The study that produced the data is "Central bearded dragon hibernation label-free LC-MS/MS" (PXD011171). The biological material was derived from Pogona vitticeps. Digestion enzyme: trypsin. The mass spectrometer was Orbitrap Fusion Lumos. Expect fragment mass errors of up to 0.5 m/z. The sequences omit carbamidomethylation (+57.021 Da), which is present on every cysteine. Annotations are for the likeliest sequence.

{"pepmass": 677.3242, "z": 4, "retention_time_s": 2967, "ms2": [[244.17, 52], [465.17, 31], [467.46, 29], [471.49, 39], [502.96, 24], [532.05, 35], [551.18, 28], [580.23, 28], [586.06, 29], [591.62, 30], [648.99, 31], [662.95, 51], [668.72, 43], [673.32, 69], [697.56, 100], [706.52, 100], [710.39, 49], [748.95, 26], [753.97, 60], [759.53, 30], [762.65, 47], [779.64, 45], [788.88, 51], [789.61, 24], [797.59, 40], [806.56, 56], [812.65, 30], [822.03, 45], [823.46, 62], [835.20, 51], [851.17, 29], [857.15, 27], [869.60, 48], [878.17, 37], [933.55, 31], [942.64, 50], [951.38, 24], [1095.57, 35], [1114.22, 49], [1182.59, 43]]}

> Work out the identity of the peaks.
y_2 +PK = 244.17, y_6 = 710.39, y_7 +I = 823.46, y_8 +Q = 951.38, y_10 +GS = 1095.57, y_11 +S = 1182.59, y_24 3+ = 857.15, b_12 2+ = 662.95, b_13 2+ +S = 706.52, b_13 3+ = 471.49, b_15 2+ +LS = 806.56, b_16 2+ +G = 835.20, b_17 3+ +S = 586.06, b_18 2+ +Q = 942.64, b_21 2+ +IDD = 1114.22, b_22 3+ +H = 788.88, b_23 3+ +V = 822.03, y_24-H2O 3+ = 851.17, b_17-H2O 2+ = 869.60

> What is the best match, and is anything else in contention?
HGGMRDLHESGFSLSGSQIDDHVPK
Est. probability: 0.99
Lower-ranked matches: -

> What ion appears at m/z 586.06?
The signal at m/z 586.06 corresponds to b_17 3+, namely the first 17 residues (HGGMRDLHESGFSLSGS), charge 3+.